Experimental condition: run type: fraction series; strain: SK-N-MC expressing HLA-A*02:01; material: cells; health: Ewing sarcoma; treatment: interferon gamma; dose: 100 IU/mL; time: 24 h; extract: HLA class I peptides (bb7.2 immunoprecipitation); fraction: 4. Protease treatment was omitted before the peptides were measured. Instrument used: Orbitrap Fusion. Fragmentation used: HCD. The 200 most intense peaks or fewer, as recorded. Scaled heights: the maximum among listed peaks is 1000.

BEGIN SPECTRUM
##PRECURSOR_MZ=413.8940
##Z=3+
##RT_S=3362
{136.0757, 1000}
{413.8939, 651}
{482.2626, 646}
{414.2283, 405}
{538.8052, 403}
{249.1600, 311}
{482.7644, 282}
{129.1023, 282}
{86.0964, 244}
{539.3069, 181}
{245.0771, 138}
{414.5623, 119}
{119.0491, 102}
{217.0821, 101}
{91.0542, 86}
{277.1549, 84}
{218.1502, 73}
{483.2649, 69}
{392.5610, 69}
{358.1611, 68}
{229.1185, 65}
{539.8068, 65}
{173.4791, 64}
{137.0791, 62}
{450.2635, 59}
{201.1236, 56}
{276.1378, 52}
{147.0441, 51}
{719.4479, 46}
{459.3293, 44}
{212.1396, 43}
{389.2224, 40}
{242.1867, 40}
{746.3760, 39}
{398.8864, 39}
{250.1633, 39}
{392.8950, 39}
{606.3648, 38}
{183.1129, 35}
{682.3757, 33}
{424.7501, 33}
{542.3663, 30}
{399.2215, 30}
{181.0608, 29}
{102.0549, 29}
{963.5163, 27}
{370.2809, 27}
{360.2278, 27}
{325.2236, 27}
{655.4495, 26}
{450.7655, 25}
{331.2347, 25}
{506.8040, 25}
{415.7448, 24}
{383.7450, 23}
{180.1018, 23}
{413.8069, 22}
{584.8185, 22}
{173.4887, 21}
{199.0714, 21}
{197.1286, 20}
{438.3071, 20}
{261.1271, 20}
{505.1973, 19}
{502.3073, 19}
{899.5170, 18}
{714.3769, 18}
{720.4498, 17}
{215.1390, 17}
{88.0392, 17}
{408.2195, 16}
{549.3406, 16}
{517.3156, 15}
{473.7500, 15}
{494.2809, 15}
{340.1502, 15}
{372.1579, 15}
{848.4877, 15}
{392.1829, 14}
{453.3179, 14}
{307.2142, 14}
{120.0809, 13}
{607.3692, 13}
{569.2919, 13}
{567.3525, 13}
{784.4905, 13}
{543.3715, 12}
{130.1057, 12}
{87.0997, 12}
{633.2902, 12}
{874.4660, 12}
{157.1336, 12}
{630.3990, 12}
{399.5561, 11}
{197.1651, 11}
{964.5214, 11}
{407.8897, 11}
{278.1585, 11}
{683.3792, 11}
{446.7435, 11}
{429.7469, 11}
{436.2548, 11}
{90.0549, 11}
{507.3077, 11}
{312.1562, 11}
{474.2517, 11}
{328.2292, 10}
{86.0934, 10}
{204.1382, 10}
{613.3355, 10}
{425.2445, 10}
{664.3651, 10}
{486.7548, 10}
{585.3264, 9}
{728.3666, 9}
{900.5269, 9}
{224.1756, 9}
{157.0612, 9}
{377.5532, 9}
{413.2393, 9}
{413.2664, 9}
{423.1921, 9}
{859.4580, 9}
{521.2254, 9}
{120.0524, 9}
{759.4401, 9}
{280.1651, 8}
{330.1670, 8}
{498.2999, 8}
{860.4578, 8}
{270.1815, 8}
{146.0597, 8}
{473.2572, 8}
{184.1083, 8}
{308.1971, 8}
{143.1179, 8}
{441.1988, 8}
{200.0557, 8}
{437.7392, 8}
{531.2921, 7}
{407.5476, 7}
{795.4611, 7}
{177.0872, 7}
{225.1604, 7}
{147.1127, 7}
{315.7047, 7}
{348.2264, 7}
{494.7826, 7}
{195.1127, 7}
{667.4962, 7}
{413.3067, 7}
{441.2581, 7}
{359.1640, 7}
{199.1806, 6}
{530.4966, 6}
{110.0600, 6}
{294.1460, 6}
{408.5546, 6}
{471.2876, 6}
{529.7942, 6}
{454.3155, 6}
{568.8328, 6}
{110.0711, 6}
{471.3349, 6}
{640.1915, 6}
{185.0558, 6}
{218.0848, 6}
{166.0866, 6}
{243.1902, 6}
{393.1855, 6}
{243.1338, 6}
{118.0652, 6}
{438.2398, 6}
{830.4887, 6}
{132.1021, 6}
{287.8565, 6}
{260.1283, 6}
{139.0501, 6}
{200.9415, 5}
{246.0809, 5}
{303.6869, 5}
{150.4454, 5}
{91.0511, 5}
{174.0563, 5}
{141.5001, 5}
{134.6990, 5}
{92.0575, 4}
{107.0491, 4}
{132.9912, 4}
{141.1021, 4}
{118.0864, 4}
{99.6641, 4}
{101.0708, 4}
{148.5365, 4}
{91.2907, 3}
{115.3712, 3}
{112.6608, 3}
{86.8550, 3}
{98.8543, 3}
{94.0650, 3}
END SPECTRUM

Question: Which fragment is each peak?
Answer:
* 90.0549 = y1
* 218.1502 = y2
* 331.2347 = y3
* 459.3293 = y4
* 606.3648 = y5
* 303.6869 = y5^2
* 719.4479 = y6
* 360.2278 = y6^2
* 848.4877 = y7
* 424.7501 = y7^2
* 963.5163 = y8
* 482.2626 = y8^2
* 538.8052 = y9^2
* 277.1549 = b2
* 392.1829 = b3
* 521.2254 = b4
* 201.1236 = y2-17
* 542.3663 = y5-64
* 655.4495 = y6-64
* 328.2292 = y6-64^2
* 784.4905 = y7-64
* 830.4887 = y7-18
* 415.7448 = y7-18^2
* 899.5170 = y8-64
* 450.2635 = y8-64^2
* 473.2572 = y8-18^2
* 473.7500 = y8-17^2
* 506.8040 = y9-64^2
* 529.7942 = y9-18^2
* 249.1600 = a2
* 392.5610 = p-64^3
* 407.8897 = p-18^3
* 408.2195 = p-17^3
* 413.8939 = p^3
* 215.1390 = internal-EL-28
* 217.0821 = internal-DE-28
* 229.1185 = internal-LD
* 242.1867 = internal-KL
* 243.1338 = internal-EL
* 245.0771 = internal-DE
* 261.1271 = internal-LM[Oxidation]
* 276.1378 = internal-M[Oxidation]K
* 340.1502 = internal-LDE-18
* 358.1611 = internal-LDE
* 370.2809 = internal-KLK
* 389.2224 = internal-LM[Oxidation]K
* 502.3073 = internal-LM[Oxidation]KL
* 505.1973 = internal-DELM[Oxidation]
* 517.3156 = internal-M[Oxidation]KLK
* 86.0964 = L/I immonium
* 88.0392 = D immonium
* 102.0549 = E immonium
* 136.0757 = Y immonium
* 87.0997 = L/I immonium+i
* 137.0791 = Y immonium+i
* 218.0848 = internal-DE-28+i
* 243.1902 = internal-KL+i
* 246.0809 = internal-DE+i
* 250.1633 = a2+i
* 278.1585 = b2+i
* 359.1640 = internal-LDE+i
* 392.8950 = p-64^3+i
* 393.1855 = b3+i
* 408.5546 = p-17^3+i
* 414.2283 = p^3+i
* 414.5623 = p^3+2i
* 450.7655 = y8-64^2+i
* 474.2517 = y8-17^2+i
* 482.7644 = y8^2+i
* 483.2649 = y8^2+2i
* 507.3077 = y9-64^2+i
* 539.3069 = y9^2+i
* 539.8068 = y9^2+2i
* 543.3715 = y5-64+i
* 607.3692 = y5+i
* 720.4498 = y6+i
* 900.5269 = y8-64+i
* 964.5214 = y8+i

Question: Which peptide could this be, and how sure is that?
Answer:
#1 YLDELM[Oxidation]KLKA: almost certain

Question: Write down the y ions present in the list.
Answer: y1, y2, y3, y4, y5, y6, y7, y8 and y9.

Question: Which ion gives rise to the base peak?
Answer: m/z 136.0757: Y immonium, the immonium ion of tyrosine.